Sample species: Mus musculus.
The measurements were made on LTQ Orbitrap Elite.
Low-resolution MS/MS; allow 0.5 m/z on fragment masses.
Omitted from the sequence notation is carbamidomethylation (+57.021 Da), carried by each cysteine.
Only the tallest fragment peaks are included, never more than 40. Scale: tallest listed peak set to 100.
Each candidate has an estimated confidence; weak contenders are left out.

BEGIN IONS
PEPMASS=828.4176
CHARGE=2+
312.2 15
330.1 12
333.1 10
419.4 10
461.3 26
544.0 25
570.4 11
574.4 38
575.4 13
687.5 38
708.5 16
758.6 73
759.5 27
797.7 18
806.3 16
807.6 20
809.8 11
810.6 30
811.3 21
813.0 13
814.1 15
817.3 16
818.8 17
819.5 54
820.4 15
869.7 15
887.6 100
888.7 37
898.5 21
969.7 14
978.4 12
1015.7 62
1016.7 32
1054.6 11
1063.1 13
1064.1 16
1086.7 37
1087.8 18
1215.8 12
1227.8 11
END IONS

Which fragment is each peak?
461.3 -> y4 | 574.4 -> y5 | 687.5 -> y6 | 758.6 -> y7 | 887.6 -> y8 | 1015.7 -> y9 | 1086.7 -> y10 | 544.0 -> y10++ | 1215.8 -> y11 | 708.5 -> y13++ | 312.2 -> b3 | 570.4 -> b5 | 898.5 -> b8 | 869.7 -> y8-H2O | 819.5 -> precursor-H2O++ | 575.4 -> y5 iso1 | 759.5 -> y7 iso1 | 888.7 -> y8 iso1 | 1016.7 -> y9 iso1 | 1087.8 -> y10 iso1

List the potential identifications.
1. (-nh3)-QEAEEAKEALLQASR, 0.99

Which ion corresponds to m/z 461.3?
m/z 461.3 = y4; the last 4 residues (QASR), charge 1+.

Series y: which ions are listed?
y4, y5, y6, y7, y8, y9, y10, y11 and y13.

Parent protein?
Moesin (Msn, P26041), residues 394 to 408.

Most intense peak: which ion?
Ion y8 is the peak at m/z 887.6: the last 8 residues (EALLQASR), charge 1+.